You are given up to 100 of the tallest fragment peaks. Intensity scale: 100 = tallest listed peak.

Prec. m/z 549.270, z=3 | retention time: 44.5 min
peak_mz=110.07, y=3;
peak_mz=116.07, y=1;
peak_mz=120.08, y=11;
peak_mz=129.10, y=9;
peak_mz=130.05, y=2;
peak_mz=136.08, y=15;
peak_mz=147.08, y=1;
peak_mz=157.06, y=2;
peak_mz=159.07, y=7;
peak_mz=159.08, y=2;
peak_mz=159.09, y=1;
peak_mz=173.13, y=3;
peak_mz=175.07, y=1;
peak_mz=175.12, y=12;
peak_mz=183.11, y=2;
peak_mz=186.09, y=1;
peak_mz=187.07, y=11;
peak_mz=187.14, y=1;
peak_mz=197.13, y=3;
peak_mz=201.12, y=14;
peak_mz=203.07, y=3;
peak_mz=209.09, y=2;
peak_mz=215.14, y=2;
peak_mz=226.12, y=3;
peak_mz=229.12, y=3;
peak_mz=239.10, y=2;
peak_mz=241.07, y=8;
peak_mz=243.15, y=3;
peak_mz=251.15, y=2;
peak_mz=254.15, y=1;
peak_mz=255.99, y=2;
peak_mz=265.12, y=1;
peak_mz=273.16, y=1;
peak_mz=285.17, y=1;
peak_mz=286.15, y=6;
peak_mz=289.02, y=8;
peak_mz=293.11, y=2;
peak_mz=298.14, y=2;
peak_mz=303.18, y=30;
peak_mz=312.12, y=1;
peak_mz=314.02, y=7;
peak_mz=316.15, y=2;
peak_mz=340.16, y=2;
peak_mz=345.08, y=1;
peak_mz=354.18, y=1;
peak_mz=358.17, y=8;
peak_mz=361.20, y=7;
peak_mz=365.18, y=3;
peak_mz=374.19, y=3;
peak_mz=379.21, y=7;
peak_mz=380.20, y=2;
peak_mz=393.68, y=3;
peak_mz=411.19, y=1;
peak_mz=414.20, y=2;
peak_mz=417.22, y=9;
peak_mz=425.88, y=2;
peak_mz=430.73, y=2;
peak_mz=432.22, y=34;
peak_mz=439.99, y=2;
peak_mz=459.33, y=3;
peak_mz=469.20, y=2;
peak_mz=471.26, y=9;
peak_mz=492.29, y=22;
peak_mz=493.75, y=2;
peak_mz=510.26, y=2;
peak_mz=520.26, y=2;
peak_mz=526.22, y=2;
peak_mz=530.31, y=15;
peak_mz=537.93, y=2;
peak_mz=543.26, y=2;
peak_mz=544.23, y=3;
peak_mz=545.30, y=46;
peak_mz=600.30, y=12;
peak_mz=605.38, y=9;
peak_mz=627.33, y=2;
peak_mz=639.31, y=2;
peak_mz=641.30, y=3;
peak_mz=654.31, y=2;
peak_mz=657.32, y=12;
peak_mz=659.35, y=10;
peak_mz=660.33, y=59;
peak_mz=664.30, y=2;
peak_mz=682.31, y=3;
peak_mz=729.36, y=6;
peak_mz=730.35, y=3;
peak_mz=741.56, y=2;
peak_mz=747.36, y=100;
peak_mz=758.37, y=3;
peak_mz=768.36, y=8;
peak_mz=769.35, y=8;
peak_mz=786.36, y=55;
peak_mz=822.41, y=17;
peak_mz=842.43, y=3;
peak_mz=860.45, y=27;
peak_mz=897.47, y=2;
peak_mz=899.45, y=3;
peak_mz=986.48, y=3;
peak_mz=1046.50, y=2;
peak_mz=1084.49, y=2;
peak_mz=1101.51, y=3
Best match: NKDLEGQ(deam)LSDLEQR
Match confidence: strong
Formula: C67H112N20O28
Intensity explained: 69%
Bond coverage: 12 of 13
Protein match: Homer protein homolog 1 (HOMER1, Q86YM7)
Location: 298-311
Organism: Homo sapiens
Precursor neutral mass: 1644.788 Da
What each peak is:
159.08,internal EG-28
173.13,internal LS-28
175.07,internal SD-28
175.12,y1
183.11,internal LS-18
187.07,internal EG
201.12,internal LS
203.07,internal SD
226.12,b2-17
229.12,internal DL
243.15,b2
273.16,y4(2+)
285.17,y2-18
286.15,y2-17
298.14,internal LSD-18
303.18,y2
316.15,internal LSD
340.16,b3-18
358.17,b3
365.18,y6-18(2+)
374.19,y6(2+)
393.68,b7(2+)
414.20,y3-18
430.73,y7(2+)
432.22,y3
471.26,b4
493.75,b9(2+)
543.26,precursor-18(3+)
545.30,y4
600.30,b5
639.31,b6-18
657.32,b6
660.33,y5
729.36,y6-18
747.36,y6
758.37,a7
768.36,b7-18
769.35,b7-17
786.36,b7
842.43,y7-18
860.45,y7
899.45,b8
986.48,b9
1046.50,y9
1084.49,b10-17
1101.51,b10

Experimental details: The biological material was derived from Homo sapiens. The peptides come from proteins digested with trypsin. The experiment used HCD for fragmentation.